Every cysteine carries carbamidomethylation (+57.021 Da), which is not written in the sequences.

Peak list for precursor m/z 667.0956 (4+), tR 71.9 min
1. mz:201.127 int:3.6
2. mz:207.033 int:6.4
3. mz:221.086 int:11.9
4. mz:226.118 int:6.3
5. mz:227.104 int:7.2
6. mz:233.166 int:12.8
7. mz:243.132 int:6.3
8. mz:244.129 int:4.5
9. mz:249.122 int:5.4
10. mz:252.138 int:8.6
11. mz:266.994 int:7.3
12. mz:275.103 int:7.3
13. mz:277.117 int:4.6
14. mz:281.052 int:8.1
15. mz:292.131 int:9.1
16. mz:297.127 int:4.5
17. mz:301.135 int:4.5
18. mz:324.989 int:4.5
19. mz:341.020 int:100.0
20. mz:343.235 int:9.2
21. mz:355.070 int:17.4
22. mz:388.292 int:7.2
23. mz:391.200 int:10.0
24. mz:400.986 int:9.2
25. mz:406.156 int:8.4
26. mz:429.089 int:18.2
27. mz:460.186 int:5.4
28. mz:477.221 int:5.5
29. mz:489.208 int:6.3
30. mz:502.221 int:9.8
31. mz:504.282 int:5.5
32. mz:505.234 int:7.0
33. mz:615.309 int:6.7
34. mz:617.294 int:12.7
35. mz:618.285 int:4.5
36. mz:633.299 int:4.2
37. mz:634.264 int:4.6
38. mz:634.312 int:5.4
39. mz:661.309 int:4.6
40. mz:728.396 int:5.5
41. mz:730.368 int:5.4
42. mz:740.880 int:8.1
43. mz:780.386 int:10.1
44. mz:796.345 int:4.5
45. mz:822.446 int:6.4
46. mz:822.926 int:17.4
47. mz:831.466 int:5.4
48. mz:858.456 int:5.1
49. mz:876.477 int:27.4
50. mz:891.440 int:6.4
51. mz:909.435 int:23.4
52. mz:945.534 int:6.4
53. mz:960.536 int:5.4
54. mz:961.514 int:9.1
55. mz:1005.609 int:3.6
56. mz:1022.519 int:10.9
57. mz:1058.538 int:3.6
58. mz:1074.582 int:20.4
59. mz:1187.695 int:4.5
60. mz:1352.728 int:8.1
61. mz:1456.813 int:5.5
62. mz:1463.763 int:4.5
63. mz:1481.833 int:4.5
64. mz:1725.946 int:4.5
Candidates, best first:
  FKDIFEEIYQANYKPEFDKLK, 0.90
Chemical formula: C127H185N27O36 | Theoretical neutral mass: 2664.3476 Da | Precursor mass error: +2.2 ppm | Matched intensity: 25% | Backbone bonds with an ion: 9 of 20 | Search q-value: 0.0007 | Stretches of unproven order: F1-D3, F5-E6, A11-K14, P15-D18, K19-K21
Assignments:
1. mz:201.127 int:3.6 <unassigned>
2. mz:207.033 int:6.4 <unassigned>
3. mz:221.086 int:11.9 <unassigned>
4. mz:226.118 int:6.3 <unassigned>
5. mz:227.104 int:7.2 <unassigned>
6. mz:233.166 int:12.8 <unassigned>
7. mz:243.132 int:6.3 <unassigned>
8. mz:244.129 int:4.5 <b4-NH3++>
9. mz:249.122 int:5.4 <unassigned>
10. mz:252.138 int:8.6 <unassigned>
11. mz:266.994 int:7.3 <unassigned>
12. mz:275.103 int:7.3 <unassigned>
13. mz:277.117 int:4.6 <unassigned>
14. mz:281.052 int:8.1 <unassigned>
15. mz:292.131 int:9.1 <unassigned>
16. mz:297.127 int:4.5 <unassigned>
17. mz:301.135 int:4.5 <unassigned>
18. mz:324.989 int:4.5 <unassigned>
19. mz:341.020 int:100.0 <unassigned>
20. mz:343.235 int:9.2 <unassigned>
21. mz:355.070 int:17.4 <unassigned>
22. mz:388.292 int:7.2 <y3>
23. mz:391.200 int:10.0 <b3>
24. mz:400.986 int:9.2 <unassigned>
25. mz:406.156 int:8.4 <unassigned>
26. mz:429.089 int:18.2 <unassigned>
27. mz:460.186 int:5.4 <unassigned>
28. mz:477.221 int:5.5 <unassigned>
29. mz:489.208 int:6.3 <unassigned>
30. mz:502.221 int:9.8 <unassigned>
31. mz:504.282 int:5.5 <b4>
32. mz:505.234 int:7.0 <unassigned>
33. mz:615.309 int:6.7 <unassigned>
34. mz:617.294 int:12.7 <int(PEFDK)>
35. mz:618.285 int:4.5 <unassigned>
36. mz:633.299 int:4.2 <unassigned>
37. mz:634.264 int:4.6 <unassigned>
38. mz:634.312 int:5.4 <b5-NH3>
39. mz:661.309 int:4.6 <unassigned>
40. mz:728.396 int:5.5 <unassigned>
41. mz:730.368 int:5.4 <unassigned>
42. mz:740.880 int:8.1 <y12++>
43. mz:780.386 int:10.1 <b6>
44. mz:796.345 int:4.5 <unassigned>
45. mz:822.446 int:6.4 <unassigned>
46. mz:822.926 int:17.4 <unassigned>
47. mz:831.466 int:5.4 <unassigned>
48. mz:858.456 int:5.1 <y7-H2O>
49. mz:876.477 int:27.4 <y7>
50. mz:891.440 int:6.4 <b7-H2O>
51. mz:909.435 int:23.4 <b7>
52. mz:945.534 int:6.4 <unassigned>
53. mz:960.536 int:5.4 <unassigned>
54. mz:961.514 int:9.1 <unassigned>
55. mz:1005.609 int:3.6 <unassigned>
56. mz:1022.519 int:10.9 <b8>
57. mz:1058.538 int:3.6 <unassigned>
58. mz:1074.582 int:20.4 <unassigned>
59. mz:1187.695 int:4.5 <unassigned>
60. mz:1352.728 int:8.1 <y11>
61. mz:1456.813 int:5.5 <unassigned>
62. mz:1463.763 int:4.5 <y12-NH3>
63. mz:1481.833 int:4.5 <unassigned>
64. mz:1725.946 int:4.5 <unassigned>

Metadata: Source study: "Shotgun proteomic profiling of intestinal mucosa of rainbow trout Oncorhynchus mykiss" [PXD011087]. The biological material was derived from Oncorhynchus mykiss. Sample details: material: posterior intestinal mucosa; treatment: mock exposure (sterile tryptic soya broth); time: 3 days post exposure; extract: FASP tryptic digest. Proteolysis was carried out with trypsin. MS/MS acquired on TripleTOF 5600.